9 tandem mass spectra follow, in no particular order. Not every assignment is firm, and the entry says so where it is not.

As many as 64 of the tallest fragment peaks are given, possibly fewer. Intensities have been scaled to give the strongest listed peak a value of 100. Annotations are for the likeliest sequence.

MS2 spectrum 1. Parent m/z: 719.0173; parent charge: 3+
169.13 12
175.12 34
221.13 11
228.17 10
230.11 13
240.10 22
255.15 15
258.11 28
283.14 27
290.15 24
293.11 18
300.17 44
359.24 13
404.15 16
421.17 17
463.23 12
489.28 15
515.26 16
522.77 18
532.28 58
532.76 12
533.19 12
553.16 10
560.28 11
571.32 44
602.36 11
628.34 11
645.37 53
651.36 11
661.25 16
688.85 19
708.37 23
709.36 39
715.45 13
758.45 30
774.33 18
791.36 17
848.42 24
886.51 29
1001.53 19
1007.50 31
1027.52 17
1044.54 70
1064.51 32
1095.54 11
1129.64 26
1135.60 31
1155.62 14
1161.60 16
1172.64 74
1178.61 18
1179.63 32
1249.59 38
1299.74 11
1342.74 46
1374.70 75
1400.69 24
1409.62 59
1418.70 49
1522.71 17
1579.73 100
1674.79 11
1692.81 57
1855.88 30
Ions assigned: 175.12 = y1, 283.14 = b3-NH3, 300.17 = b3, 359.24 = y3, 463.23 = b4, 532.76 = y10^2+, 571.32 = y5, 708.37 = y6, 1007.50 = y9, 1064.51 = y10, 1249.59 = y12, 1409.62 = y13, 1522.71 = y14, 1579.73 = y15, 1674.79 = y16-H2O, 1692.81 = y16, 1855.88 = y17
Ranked matches:
1. AGK[Carbamyl]YIGIC[Carbamidomethyl]GQGPSDHPDLAR: 0.90
Chemical formula: C91H143N29O30S
Theoretical neutral mass: 2154.0276 Da
Precursor mass error: +1.1 ppm
Bond coverage: 12 of 19
Precursor neutral mass: 2154.030 Da

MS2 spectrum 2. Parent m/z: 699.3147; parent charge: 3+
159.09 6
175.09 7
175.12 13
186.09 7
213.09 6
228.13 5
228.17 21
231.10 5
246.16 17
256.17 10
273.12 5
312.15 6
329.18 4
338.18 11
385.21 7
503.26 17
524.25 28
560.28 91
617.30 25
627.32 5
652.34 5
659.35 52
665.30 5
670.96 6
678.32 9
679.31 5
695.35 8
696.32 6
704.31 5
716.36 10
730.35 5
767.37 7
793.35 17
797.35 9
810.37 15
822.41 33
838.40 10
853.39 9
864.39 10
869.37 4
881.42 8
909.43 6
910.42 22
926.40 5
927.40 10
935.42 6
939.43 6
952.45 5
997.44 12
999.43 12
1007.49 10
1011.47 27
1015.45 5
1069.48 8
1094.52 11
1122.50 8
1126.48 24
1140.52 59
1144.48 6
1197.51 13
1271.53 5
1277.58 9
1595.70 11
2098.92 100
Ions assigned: 175.12 = y1, 213.09 = b2-H2O, 231.10 = b2, 312.15 = b3-H2O, 329.18 = TVQ internal, 338.18 = y2, 524.25 = y4, 678.32 = y5-NH3, 695.35 = y5, 793.35 = y6-NH3, 810.37 = y6, 864.39 = y7-NH3, 869.37 = b7-H2O, 881.42 = y7, 926.40 = b8-H2O, 927.40 = b8-NH3, 935.42 = y8-NH3, 952.45 = y8, 997.44 = b9-H2O, 1015.45 = b9, 1126.48 = b10-H2O, 1144.48 = b10, 1197.51 = b11-H2O
Ranked matches:
1. ETVQYHEGAEAADK[Carbamyl]GEYR: 0.90
Chemical formula: C88H130N26O34
Theoretical neutral mass: 2094.9243 Da
Precursor mass error: -1.0 ppm
Bond coverage: 9 of 17
Precursor neutral mass: 2094.922 Da

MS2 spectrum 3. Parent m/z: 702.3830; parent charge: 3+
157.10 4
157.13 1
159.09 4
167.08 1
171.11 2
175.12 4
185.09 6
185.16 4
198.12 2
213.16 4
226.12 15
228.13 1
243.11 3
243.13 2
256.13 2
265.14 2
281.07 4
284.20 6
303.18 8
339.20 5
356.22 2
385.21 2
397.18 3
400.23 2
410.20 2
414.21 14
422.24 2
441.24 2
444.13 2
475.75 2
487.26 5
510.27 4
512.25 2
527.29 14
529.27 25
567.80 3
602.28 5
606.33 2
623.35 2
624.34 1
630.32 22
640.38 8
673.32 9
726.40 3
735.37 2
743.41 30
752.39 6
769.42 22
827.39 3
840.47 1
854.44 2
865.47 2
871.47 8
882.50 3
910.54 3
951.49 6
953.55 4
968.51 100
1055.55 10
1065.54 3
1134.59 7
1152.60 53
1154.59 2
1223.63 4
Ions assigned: 157.10 = PS-CO internal, 167.08 = PS-H2O internal, 175.12 = y1, 185.09 = PS internal, 198.12 = PQ-CO internal, 226.12 = PQ internal, 243.11 = b2, 243.13 = IE internal, 256.13 = APS internal, 265.14 = y4^2+, 303.18 = y2, 339.20 = PQL internal, 356.22 = LIE internal, 385.21 = b6^2+, 397.18 = b3-NH3, 410.20 = PSPQ internal, 414.21 = b3, 475.75 = y8-H2O^2+, 510.27 = b4-NH3, 512.25 = y4-NH3, 527.29 = b4, 529.27 = y4, 567.80 = y10-H2O^2+, 623.35 = b5-NH3, 630.32 = y5, 640.38 = b5, 743.41 = y6, 752.39 = b6-NH3, 769.42 = b6, 854.44 = y7-NH3, 871.47 = y7, 882.50 = b7, 951.49 = y8-NH3, 953.55 = b8, 968.51 = y8, 1055.55 = y9, 1134.59 = y10-H2O, 1152.60 = y10, 1223.63 = y11
Ranked matches:
1. NQK[Carbamyl]LIEIAPSPQLTPEQR: 0.85
2. [Carbamyl]-NQKLIEIAPSPQLTPEQR: 0.05
Chemical formula: C91H153N27O30
Theoretical neutral mass: 2104.1277 Da
Precursor mass error: -0.2 ppm
Bond coverage: 15 of 17
Precursor neutral mass: 2104.127 Da

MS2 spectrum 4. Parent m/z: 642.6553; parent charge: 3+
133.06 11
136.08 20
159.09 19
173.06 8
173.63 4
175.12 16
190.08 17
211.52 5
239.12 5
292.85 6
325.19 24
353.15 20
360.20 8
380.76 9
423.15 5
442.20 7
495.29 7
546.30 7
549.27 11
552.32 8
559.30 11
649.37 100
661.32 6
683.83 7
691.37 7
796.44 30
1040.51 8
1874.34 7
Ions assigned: 136.08 = imm(Y), 175.12 = y1, 325.19 = y5^2+, 442.20 = PTQD internal, 552.32 = y4, 559.30 = b6, 649.37 = y5, 683.83 = y11^2+, 796.44 = y6, 1040.51 = y8
Ranked matches:
1. GVAAM[Oxidation]LPTQDEFPYTIR as its M+1 isotope: 0.90
Chemical formula: C86H133N21O27S
Theoretical neutral mass: 1923.9400 Da
Bond coverage: 6 of 16
Precursor neutral mass: 1924.944 Da (M+1 peak)

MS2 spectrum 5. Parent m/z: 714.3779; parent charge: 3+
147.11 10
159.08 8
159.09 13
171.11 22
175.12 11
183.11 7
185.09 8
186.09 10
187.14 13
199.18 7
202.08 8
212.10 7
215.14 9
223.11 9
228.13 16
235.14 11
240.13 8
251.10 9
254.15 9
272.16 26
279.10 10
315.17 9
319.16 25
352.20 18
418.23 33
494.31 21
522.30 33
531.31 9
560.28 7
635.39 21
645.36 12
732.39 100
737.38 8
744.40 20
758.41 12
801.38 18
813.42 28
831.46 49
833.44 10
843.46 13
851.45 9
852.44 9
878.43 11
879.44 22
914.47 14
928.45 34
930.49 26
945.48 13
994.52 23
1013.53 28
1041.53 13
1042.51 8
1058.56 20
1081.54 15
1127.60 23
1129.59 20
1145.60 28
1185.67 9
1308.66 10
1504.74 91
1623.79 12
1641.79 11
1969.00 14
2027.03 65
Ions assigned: 147.11 = y1, 171.11 = b2, 187.14 = IT-CO internal, 202.08 = SN internal, 215.14 = IT internal, 223.11 = YS-CO internal, 228.13 = NI internal, 251.10 = YS internal, 254.15 = GIT-H2O internal, 272.16 = GIT internal, 315.17 = SNI internal, 319.16 = y3, 352.20 = TLH internal, 418.23 = y4, 531.31 = y5, 635.39 = b6, 645.36 = y6, 732.39 = y7, 831.46 = y8, 852.44 = b15-H2O^2+, 928.45 = y16^2+, 930.49 = b17-H2O^2+, 994.52 = y9, 1013.53 = y18^2+, 1058.56 = b9, 1081.54 = y10, 1127.60 = b10-H2O, 1145.60 = b10, 1308.66 = b11, 1504.74 = y13, 1623.79 = y14-H2O, 1641.79 = y14, 1969.00 = y17
Ranked matches:
1. IGITLHPYYSYVSNIVGDK as its M+2 isotope: 0.99
Chemical formula: C100H151N23O29
Theoretical neutral mass: 2138.1048 Da
Bond coverage: 14 of 18
Precursor neutral mass: 2140.112 Da (M+2 peak)

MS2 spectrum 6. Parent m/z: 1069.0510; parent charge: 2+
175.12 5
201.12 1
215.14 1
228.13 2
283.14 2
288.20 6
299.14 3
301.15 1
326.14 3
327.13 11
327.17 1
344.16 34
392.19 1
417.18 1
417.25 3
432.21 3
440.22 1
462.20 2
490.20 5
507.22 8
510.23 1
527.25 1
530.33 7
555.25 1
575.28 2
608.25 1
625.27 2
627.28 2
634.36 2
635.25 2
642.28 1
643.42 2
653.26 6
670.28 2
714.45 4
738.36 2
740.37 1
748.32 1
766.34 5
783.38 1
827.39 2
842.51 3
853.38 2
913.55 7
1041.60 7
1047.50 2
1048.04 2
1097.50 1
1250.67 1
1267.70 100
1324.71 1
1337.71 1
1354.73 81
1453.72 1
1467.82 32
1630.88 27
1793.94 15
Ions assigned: 175.12 = y1, 201.12 = LS internal, 288.20 = y2, 326.14 = b3-H2O, 327.13 = b3-NH3, 344.16 = b3, 417.25 = y3, 440.22 = YYL internal, 490.20 = b4-NH3, 507.22 = b4, 527.25 = YYLS internal, 530.33 = y4, 634.36 = y11^2+, 643.42 = y5, 653.26 = b5-NH3, 670.28 = b5, 714.45 = y6, 766.34 = b6-NH3, 842.51 = y7, 853.38 = b7-NH3, 913.55 = y8, 1041.60 = y9, 1250.67 = y11-NH3, 1267.70 = y11, 1337.71 = y12-NH3, 1354.73 = y12, 1467.82 = y13, 1630.88 = y14, 1793.94 = y15
Ranked matches:
1. DGK[Carbamyl]YYLSPEQAQAILELR: 0.85
Chemical formula: C95H149N25O31
Theoretical neutral mass: 2136.0851 Da
Precursor mass error: +1.1 ppm
Bond coverage: 14 of 17
Precursor neutral mass: 2136.087 Da

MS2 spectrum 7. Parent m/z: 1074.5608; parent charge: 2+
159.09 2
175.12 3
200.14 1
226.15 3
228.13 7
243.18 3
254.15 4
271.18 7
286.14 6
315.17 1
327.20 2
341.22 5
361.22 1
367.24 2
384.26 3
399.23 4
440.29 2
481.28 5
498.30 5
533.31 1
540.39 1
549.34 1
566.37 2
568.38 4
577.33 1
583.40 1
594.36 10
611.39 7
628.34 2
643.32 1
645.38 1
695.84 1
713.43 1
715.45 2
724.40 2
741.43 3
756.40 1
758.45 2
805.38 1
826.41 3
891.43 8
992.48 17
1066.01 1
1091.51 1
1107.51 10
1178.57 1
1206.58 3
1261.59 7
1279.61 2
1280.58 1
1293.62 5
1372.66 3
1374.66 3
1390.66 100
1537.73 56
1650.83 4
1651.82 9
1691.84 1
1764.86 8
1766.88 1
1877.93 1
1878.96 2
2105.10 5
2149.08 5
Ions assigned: 175.12 = y1, 200.14 = LN-CO internal, 228.13 = LN internal, 243.18 = a2, 254.15 = b2-NH3, 271.18 = b2, 327.20 = VLN internal, 341.22 = LNI internal, 361.22 = y3, 367.24 = b3-NH3, 384.26 = b3, 440.29 = VLNI internal, 481.28 = b4-NH3, 498.30 = b4, 533.31 = y5, 594.36 = b5-NH3, 611.39 = b5, 695.84 = y13^2+, 741.43 = b6-NH3, 758.45 = b6, 891.43 = y8, 992.48 = y9, 1107.51 = y10, 1206.58 = y11, 1293.62 = y12, 1372.66 = y13-H2O, 1390.66 = y13, 1537.73 = y14, 1764.86 = y16, 1877.93 = y17
Ranked matches:
1. K[Carbamyl]VLNIFPSVDTPTC[Carbamidomethyl]ATSVR: 0.90
Chemical formula: C93H154N26O30S
Theoretical neutral mass: 2147.1045 Da
Precursor mass error: +1.2 ppm
Bond coverage: 13 of 18
Precursor neutral mass: 2147.107 Da

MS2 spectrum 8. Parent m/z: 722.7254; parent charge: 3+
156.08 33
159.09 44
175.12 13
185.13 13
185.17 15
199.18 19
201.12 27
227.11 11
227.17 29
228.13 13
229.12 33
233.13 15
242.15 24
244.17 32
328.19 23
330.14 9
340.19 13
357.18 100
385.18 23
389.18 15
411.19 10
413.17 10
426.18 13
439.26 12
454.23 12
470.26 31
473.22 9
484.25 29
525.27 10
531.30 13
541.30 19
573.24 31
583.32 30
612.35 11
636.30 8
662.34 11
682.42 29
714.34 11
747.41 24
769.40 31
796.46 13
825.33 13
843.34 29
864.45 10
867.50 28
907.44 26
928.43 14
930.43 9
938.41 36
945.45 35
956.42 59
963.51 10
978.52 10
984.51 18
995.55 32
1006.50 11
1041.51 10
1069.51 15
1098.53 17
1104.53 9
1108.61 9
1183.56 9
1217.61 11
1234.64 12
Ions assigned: 244.17 = y2, 473.22 = b8^2+, 612.35 = b5, 682.42 = y6, 769.40 = y14-NH3^2+, 796.46 = y7, 867.50 = y8, 928.43 = b8-NH3, 945.45 = b8, 978.52 = y9-NH3, 995.55 = y9, 1041.51 = b9-NH3
Ranked matches:
1. VK[Carbamyl]NQVM[Oxidation]EGLLQANPIEVPK: 0.20
2. [Carbamyl]-VKNQVM[Oxidation]EGLLQANPIEVPK: 0.15
Precursor neutral mass: 2165.154 Da

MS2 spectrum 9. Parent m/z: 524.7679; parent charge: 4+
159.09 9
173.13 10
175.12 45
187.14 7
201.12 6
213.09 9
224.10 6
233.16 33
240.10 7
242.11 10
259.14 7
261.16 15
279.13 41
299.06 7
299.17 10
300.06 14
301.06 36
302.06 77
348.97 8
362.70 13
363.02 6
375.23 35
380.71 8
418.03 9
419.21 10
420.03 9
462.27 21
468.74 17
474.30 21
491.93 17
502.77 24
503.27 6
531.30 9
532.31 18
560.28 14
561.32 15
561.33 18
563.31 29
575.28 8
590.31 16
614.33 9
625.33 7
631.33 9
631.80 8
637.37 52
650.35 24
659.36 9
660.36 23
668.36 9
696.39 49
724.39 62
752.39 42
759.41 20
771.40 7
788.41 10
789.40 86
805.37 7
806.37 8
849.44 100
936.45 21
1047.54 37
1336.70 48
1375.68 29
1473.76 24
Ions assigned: 175.12 = y1, 233.16 = a2, 261.16 = b2, 375.23 = y3, 462.27 = y4, 502.77 = b8^2+, 563.31 = y5, 631.33 = b10^2+, 650.35 = y6, 805.37 = y14^2+, 1375.68 = b11
Ranked matches:
1. IFILHADH[Carbamidomethyl]EQNASTSTVR: 0.25
2. IFILH[Carbamidomethyl]ADHEQNASTSTVR: 0.25
3. IFILHAD[Carbamidomethyl]HEQNASTSTVR: 0.15
4. IFILHADHE[Carbamidomethyl]QNASTSTVR: 0.05
Precursor neutral mass: 2095.042 Da

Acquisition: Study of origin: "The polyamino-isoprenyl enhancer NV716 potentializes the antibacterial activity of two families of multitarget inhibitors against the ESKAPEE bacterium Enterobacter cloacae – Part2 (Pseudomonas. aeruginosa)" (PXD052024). Derived from Pseudomonas aeruginosa BWHPSA046. Protease: trypsin. MS used: Q Exactive Plus. The software merged each recognised isotope cluster into one peak at charge 1.